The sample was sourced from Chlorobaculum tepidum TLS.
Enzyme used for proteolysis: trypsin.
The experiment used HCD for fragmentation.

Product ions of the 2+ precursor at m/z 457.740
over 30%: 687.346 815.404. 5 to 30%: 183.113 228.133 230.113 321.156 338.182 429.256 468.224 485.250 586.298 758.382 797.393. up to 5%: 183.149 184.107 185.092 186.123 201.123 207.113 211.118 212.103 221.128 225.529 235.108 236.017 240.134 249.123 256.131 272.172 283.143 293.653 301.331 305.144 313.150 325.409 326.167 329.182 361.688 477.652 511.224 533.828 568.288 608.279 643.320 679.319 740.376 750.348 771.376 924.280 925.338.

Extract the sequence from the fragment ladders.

A neutral mass of 913.465 Da follows from the precursor at m/z 457.740 with charge 2+.

y series, C-terminal end first, starting from the mass of water plus a proton (19.018):
y2 338.182: +319.164 = a gap consistent with R + Y
y3 485.250: +147.068 = F
y4 586.298: +101.048 = T
y5 687.346: +101.048 = T
y6 758.382: +71.036 = A
y7 815.404: +57.022 = G
From the last y ion to the whole peptide (MH+): 99.07 = V

b series (read from the N-terminus; start 1.007, a proton):
b? 228.133: +227.126 = a gap consistent with A + R, or L/I + N, or Q + V
b? 329.182: +101.049 = T

That gives VGATTF[319.164 Da]; these steps do not settle the rest.

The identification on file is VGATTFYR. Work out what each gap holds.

Gap 319.164 -> YR (319.164)
Calculated mass 913.466 Da; observed 913.465 Da.

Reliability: very strong
Peak labels:
212.103	int(GAT-H2O)
221.128	int(TF-CO)
228.133	b3
230.113	int(GAT)
249.123	int(TF)
293.653	y4(2+)
321.156	y2-NH3
329.182	b4
338.182	y2
468.224	y3-NH3
485.250	y3
568.288	y4-H2O
586.298	y4
687.346	y5
758.382	y6
797.393	y7-H2O
815.404	y7